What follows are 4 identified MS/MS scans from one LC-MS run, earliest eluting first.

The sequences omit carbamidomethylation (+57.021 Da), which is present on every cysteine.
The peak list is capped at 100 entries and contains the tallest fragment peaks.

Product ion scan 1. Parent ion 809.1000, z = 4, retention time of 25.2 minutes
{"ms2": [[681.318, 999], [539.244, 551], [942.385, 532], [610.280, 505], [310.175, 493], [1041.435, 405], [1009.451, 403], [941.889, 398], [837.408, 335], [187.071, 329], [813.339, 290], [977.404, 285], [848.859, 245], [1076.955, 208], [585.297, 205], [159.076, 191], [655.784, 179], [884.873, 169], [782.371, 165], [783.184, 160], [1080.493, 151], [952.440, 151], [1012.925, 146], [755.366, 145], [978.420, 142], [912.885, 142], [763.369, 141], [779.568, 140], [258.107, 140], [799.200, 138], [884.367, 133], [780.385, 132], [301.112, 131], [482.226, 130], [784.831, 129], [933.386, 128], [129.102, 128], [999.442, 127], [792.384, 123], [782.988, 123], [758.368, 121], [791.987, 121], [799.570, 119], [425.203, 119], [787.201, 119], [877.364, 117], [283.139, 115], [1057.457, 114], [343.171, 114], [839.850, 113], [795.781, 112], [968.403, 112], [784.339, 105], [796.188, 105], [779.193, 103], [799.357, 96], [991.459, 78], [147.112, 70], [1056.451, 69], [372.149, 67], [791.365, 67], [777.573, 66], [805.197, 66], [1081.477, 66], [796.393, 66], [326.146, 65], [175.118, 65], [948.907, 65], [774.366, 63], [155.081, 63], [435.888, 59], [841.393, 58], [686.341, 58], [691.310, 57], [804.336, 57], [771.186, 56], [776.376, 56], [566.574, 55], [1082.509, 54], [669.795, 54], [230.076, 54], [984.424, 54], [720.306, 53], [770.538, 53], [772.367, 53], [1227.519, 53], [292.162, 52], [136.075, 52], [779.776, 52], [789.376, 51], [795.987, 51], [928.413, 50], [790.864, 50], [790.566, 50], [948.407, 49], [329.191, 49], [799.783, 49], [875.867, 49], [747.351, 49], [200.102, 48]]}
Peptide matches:
* DAAPGGGHHQAGPGQGGDEGEAAGAAGDGVAAGGDYK via the M+1 peak: probable
Fragment assignments:
| m/z | ion |
|---|---|
| 147.112 | y1 +K |
| 310.175 | y2 +Y |
| 425.203 | y3 +D |
| 482.226 | y4 +G |
| 539.244 | y5 +G |
| 610.280 | y6 +A |
| 681.318 | y7 +A |
| 780.385 | y8 +V |
| 837.408 | y9 +G |
| 952.440 | y10 +D |
| 1009.451 | y11 +G |
| 1080.493 | y12 +A |
| 187.071 | b2 +DA |
| 258.107 | b3 +A |
| 999.442 | b11 |
| 1056.451 | b12 +G |
| 669.795 | b15++ +PGQ |
| 784.339 | b18++ +GGD |
| 848.859 | b19++ +E |
| 877.364 | b20++ +G |
| 941.889 | b21++ +E |
| 977.404 | b22++ +A |
| 1012.925 | b23++ +A |
| 1041.435 | b24++ +G |
| 1076.955 | b25++ +A |
| 129.102 | y1-H2O |
| 292.162 | y2-H2O |
| 763.369 | y8-NH3 |
| 991.459 | y11-H2O |
| 839.850 | b19-H2O++ |
| 933.386 | b21-NH3++ |
| 968.403 | b22-H2O++ |
| 159.076 | a2 |
| 804.336 | precursor-H2O++++ |
| 155.081 | PG internal |
| 200.102 | QA internal |
| 230.076 | GGD internal |
| 283.139 | PGQ internal |
| 301.112 | AGDG internal |
| 136.075 | imm Y |
| 942.385 | b21++ isotope |
| 1057.457 | b12 isotope |

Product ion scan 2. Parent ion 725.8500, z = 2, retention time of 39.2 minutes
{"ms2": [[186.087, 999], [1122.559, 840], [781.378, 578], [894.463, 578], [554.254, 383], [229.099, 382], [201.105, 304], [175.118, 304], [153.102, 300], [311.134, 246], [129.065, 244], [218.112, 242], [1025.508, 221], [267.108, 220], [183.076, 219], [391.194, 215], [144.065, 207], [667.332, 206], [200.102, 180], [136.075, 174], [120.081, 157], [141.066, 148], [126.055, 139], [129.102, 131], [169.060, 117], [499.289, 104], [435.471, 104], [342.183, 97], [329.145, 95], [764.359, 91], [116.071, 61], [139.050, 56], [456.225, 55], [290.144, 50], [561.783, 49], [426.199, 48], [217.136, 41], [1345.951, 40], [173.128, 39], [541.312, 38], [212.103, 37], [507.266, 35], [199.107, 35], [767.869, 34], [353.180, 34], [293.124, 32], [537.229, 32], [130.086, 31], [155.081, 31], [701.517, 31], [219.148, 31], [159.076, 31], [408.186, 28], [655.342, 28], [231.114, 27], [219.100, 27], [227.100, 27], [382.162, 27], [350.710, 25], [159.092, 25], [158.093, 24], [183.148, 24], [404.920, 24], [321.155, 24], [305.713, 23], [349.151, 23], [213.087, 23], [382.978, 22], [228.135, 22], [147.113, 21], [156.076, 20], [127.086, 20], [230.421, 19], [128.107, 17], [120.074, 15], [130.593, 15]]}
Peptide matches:
* [Acetyl]-TGQPMINLYTDR: confident
Fragment assignments:
| m/z | ion |
|---|---|
| 175.118 | y1 +R |
| 290.144 | y2 +D |
| 391.194 | y3 +T |
| 554.254 | y4 +Y |
| 667.332 | y5 +L |
| 781.378 | y6 +N |
| 894.463 | y7 +I |
| 1025.508 | y8 +M |
| 1122.559 | y9 +P |
| 561.783 | y9++ |
| 144.065 | b1 +[Acetyl]-T |
| 329.145 | b3 +GQ |
| 426.199 | b4 +P |
| 158.093 | y1-NH3 |
| 537.229 | y4-NH3 |
| 764.359 | y6-NH3 |
| 183.076 | b2-H2O |
| 311.134 | b3-H2O |
| 408.186 | b4-H2O |
| 116.071 | a1 |
| 186.087 | GQ internal |
| 201.105 | PM-CO internal |
| 228.135 | IN internal |
| 229.099 | PM internal |
| 342.183 | PMI internal |
| 456.225 | PMIN internal |
| 136.075 | imm Y |

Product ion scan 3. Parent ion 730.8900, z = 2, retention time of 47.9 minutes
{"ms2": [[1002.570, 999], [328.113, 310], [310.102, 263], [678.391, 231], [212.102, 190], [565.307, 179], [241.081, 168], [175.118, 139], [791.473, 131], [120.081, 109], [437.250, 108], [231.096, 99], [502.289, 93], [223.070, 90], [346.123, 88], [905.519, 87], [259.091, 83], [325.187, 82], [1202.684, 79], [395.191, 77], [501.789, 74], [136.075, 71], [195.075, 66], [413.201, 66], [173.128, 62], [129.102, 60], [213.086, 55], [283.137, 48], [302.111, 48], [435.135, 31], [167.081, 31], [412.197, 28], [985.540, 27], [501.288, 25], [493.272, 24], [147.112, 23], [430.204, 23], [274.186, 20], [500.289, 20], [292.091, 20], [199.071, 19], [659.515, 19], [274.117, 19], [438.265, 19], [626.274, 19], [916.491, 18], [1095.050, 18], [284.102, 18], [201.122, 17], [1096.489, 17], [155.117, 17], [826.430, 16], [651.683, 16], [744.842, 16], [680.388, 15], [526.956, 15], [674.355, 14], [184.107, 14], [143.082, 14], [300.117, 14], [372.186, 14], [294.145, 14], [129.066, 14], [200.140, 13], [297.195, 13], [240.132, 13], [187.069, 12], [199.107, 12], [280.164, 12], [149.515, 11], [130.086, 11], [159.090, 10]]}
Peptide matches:
* EESLPNLLQYVR: confident
Fragment assignments:
| m/z | ion |
|---|---|
| 175.118 | y1 +R |
| 274.186 | y2 +V |
| 437.250 | y3 +Y |
| 565.307 | y4 +Q |
| 678.391 | y5 +L |
| 791.473 | y6 +L |
| 905.519 | y7 +N |
| 1002.570 | y8 +P |
| 501.789 | y8++ |
| 1202.684 | y10 +SL |
| 259.091 | b2 +EE |
| 346.123 | b3 +S |
| 985.540 | y8-NH3 |
| 493.272 | y8-NH3++ |
| 241.081 | b2-H2O |
| 328.113 | b3-H2O |
| 231.096 | a2 |
| 173.128 | SL-CO internal |
| 184.107 | PN-CO internal |
| 201.122 | SL internal |
| 212.102 | PN internal |
| 325.187 | LPN internal |
| 136.075 | imm Y |
| 502.289 | y8++ isotope |

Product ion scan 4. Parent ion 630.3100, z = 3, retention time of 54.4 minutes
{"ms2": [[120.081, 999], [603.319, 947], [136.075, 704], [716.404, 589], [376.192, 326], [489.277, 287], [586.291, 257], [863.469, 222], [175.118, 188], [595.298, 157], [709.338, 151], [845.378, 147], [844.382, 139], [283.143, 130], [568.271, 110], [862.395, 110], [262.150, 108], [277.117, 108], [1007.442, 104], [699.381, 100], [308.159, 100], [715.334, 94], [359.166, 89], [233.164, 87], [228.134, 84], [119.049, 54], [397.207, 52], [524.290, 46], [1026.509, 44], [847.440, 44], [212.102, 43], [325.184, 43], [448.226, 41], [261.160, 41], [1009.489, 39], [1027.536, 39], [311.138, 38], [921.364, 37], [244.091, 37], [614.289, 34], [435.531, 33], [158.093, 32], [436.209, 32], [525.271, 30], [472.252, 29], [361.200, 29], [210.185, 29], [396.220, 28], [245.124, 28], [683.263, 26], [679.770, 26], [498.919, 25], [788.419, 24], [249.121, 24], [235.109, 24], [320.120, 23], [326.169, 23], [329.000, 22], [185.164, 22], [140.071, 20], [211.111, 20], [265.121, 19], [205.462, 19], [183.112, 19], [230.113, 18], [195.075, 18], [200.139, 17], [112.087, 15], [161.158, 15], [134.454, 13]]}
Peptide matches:
* QTIAGDFEYFLNLNSR via the M+1 peak: probable
Fragment assignments:
| m/z | ion |
|---|---|
| 175.118 | y1 +R |
| 262.150 | y2 +S |
| 376.192 | y3 +N |
| 489.277 | y4 +L |
| 603.319 | y5 +N |
| 716.404 | y6 +L |
| 863.469 | y7 +F |
| 709.338 | y11++ |
| 230.113 | b2 +QT |
| 862.395 | b8 |
| 158.093 | y1-NH3 |
| 245.124 | y2-NH3 |
| 359.166 | y3-NH3 |
| 472.252 | y4-NH3 |
| 699.381 | y6-NH3 |
| 212.102 | b2-H2O |
| 325.184 | b3-H2O |
| 326.169 | b3-NH3 |
| 396.220 | b4-H2O |
| 397.207 | b4-NH3 |
| 568.271 | b6-H2O |
| 715.334 | b7-H2O |
| 844.382 | b8-H2O |
| 1007.442 | b9-H2O |
| 200.139 | LN-CO internal |
| 228.134 | LN internal |
| 233.164 | FL-CO internal |
| 244.091 | AGD internal |
| 249.121 | FE-CO internal |
| 261.160 | FL internal |
| 277.117 | FE internal |
| 283.143 | YF-CO internal |
| 311.138 | YF internal |
| 320.120 | GDF internal |
| 112.087 | imm R-NH3 |
| 120.081 | imm F |
| 136.075 | imm Y |
| 845.378 | b8-H2O isotope |

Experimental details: Organism of origin: Homo sapiens. Proteins were digested with trypsin. Note that fragmentation was by HCD.